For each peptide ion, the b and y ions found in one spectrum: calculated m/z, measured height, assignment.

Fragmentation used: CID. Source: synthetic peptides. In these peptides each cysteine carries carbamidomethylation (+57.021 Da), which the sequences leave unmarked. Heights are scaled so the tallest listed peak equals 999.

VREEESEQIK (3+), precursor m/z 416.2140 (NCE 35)
128.592 40 b2++
147.113 140 y1+
194.631 10 y3++
256.177 150 b2+
257.635 120 b4++
259.153 70 y4++
260.197 110 y2+
302.669 569 y5++
322.156 959 b5++
365.672 310 b6++
367.190 70 y6++
385.219 90 b3+
388.255 300 y3+
430.193 70 b7++
431.711 20 y7++
494.223 110 b8++
496.233 80 y8++
514.262 280 b4+
517.298 380 y4+
550.765 180 b9++
574.283 160 y9++
604.330 999 y5+
643.305 330 b5+
730.337 40 b6+
733.373 60 y6+
987.438 30 b8+

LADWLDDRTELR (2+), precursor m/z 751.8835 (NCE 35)
288.203 764 y2+
300.155 176 b3+
395.214 588 y6++
417.246 59 y3+
452.728 88 y7++
486.235 206 b4+
509.270 88 y8++
518.293 206 y4+
599.319 147 b5+
602.309 206 y9++
608.286 29 b10++
659.823 206 y10++
664.828 29 b11++
674.394 735 y5+
695.341 646 y11++
714.346 881 b6+
789.421 500 y6+
829.373 88 b7+
904.448 353 y7+
985.474 59 b8+
1017.532 176 y8+
1086.521 59 b9+
1215.564 999 b10+
1328.648 176 b11+

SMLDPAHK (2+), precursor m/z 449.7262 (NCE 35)
147.113 30 y1+
219.080 380 b2+
284.172 50 y2+
332.164 90 b3+
340.690 170 y6++
355.209 20 y3+
406.210 100 y7++
452.262 20 y4+
567.289 350 y5+
615.281 20 b6+
680.373 999 y6+
752.340 70 b7+
811.413 10 y7+

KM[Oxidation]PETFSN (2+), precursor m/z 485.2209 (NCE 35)
220.093 350 y2+
276.138 679 b2+
302.144 999 b5++
367.161 160 y3+
373.190 90 b3+
375.678 40 b6++
419.194 110 b7++
468.209 869 y4+
502.233 230 b4+
603.281 150 b5+
694.304 909 y6+
750.349 639 b6+
837.381 589 b7+

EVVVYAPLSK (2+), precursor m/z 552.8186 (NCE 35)
229.118 110 b2+
328.187 130 b3+
389.229 70 y7++
427.255 140 b4+
438.763 120 y8++
444.282 559 y4+
515.319 629 y5+
590.318 70 b5+
661.356 80 b6+
678.382 999 y6+
777.451 400 y7+
876.519 280 y8+
958.524 10 b9+

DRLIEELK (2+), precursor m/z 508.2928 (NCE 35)
147.113 30 y1+
260.197 420 y2+
272.135 20 b2+
372.729 10 y6++
389.239 80 y3+
450.779 789 y7++
498.303 70 b4+
518.282 20 y4+
627.346 210 b5+
631.366 20 y5+
744.450 50 y6+
756.389 999 b6+
869.473 350 b7+

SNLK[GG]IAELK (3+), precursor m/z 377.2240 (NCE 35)
147.113 40 y1+
202.082 180 b2+
230.642 90 y4++
260.197 170 y2+
279.156 999 b4++
287.184 290 y5++
315.166 230 b3+
335.698 220 b5++
371.216 70 b6++
389.239 150 y3+
408.253 270 y6++
435.738 40 b7++
460.277 779 y4+
464.795 410 y7++
492.280 10 b8++
521.816 20 y8++
557.304 250 b4+
573.361 729 y5+
670.388 40 b5+

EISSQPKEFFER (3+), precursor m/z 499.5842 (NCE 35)
175.119 15 y1+
226.119 73 y3++
243.134 29 b2+
299.653 132 y4++
304.162 73 y2+
364.174 44 y5++
428.222 29 y6++
451.230 264 y3+
476.748 955 y7++
540.777 294 y8++
584.293 397 y9++
598.298 176 y4+
627.809 999 y10++
727.341 103 y5+
770.404 44 b7+

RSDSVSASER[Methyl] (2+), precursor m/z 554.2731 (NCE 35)
189.135 300 y1+
244.140 60 b2+
318.177 10 y2+
331.677 20 y6++
359.167 789 b3+
375.193 20 y7++
395.688 20 b8++
405.209 30 y3+
446.199 80 b4+
476.246 120 y4+
545.268 999 b5+
563.278 90 y5+
632.300 70 b6+
662.347 60 y6+
703.337 80 b7+
749.379 889 y7+
790.369 110 b8+
864.406 120 y8+
919.412 629 b9+
951.438 170 y9+

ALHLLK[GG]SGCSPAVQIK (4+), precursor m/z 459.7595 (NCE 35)
147.113 30 y1+
185.128 30 b2+
218.139 20 b4++
244.166 50 y4++
260.197 50 y2+
274.681 30 b5++
279.684 20 y5++
312.187 20 b8+++
322.187 30 b3+
328.211 999 y6++
365.531 60 b9+++
371.727 140 y7++
388.255 280 y3+
394.541 380 b10+++
395.750 130 b6++
426.892 240 b11+++
430.227 60 y11+++
435.271 70 b4+
439.266 120 b7++
450.571 519 b12+++
451.742 230 y8++
467.777 10 b8++
480.253 30 y9++
483.594 40 b13+++
487.324 420 y4+
505.617 20 y13+++
523.769 70 y10++
526.280 40 b14+++
548.355 310 b5+
551.303 130 y14+++
558.361 240 y5+
563.975 30 b15+++
588.998 170 y15+++
591.308 839 b10++
639.835 80 b11++
644.838 20 y11++
655.414 480 y6+
675.353 310 b12++
724.888 20 b13++
742.446 20 y7+
788.917 40 b14++
790.493 30 b6+

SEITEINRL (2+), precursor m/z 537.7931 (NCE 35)
217.082 120 b2+
258.169 40 y4++
288.203 30 y2+
322.690 10 y5++
330.166 200 b3+
373.214 270 y6++
402.246 80 y3+
431.214 70 b4+
472.246 999 b8++
494.277 470 y8++
515.330 460 y4+
560.256 30 b5+
644.373 240 y5+
673.340 140 b6+
745.420 310 y6+
787.383 30 b7+
858.504 10 y7+
943.484 100 b8+